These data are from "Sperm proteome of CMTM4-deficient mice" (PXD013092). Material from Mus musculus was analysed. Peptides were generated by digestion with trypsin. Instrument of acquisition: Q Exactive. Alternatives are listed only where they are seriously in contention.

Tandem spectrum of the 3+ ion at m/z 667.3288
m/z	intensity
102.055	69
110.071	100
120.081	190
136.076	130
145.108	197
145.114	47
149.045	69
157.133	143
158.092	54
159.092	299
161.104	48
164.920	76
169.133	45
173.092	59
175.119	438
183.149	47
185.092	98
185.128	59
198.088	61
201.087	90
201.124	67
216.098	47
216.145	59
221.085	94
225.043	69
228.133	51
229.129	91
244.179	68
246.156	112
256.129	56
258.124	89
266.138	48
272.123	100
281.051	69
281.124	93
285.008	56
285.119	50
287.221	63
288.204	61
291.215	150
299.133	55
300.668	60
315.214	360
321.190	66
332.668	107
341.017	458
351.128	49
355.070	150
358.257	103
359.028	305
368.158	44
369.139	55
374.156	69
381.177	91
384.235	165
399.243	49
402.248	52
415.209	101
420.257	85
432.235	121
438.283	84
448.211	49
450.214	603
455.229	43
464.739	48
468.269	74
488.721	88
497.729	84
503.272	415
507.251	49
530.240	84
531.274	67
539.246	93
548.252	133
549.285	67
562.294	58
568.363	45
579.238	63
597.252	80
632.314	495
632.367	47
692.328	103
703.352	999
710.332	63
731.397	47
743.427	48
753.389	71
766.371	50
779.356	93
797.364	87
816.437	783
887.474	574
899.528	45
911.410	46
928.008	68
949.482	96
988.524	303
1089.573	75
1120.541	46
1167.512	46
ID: (+144.10)-AVC(+47.98)MLSNTTAIAEAWAR [0.85]
Modifications: an iTRAQ 4-plex tag on the N-terminus and trioxidation on C3 | Mass error: +1.0 ppm | Bonds covered: 15 of 16 | Observed mass: 1998.965 Da
Peaks accounted for:
imm E: 102.055
whole tag: 145.108
AI-CO internal: 157.133
y1-NH3: 158.092
imm W: 159.092
TA internal: 173.092
y1: 175.119
AI internal: 185.128
NT-H2O internal: 198.088
AE internal: 201.087
LS internal: 201.124
NT internal: 216.098
b1: 216.145
y2-NH3: 229.129
y2: 246.156
AW internal: 258.124
AEA internal: 272.123
a2: 287.221
b2: 315.214
y3-NH3: 415.209
y3: 432.235
y4: 503.272
b4-H2O: 579.238
b4: 597.252
y5: 632.314
b5-H2O: 692.328
y6: 703.352
b5: 710.332
b6-H2O: 779.356
b6: 797.364
y7: 816.437
y8: 887.474
b7: 911.410
y9: 988.524
y10: 1089.573
b10-NH3: 1167.512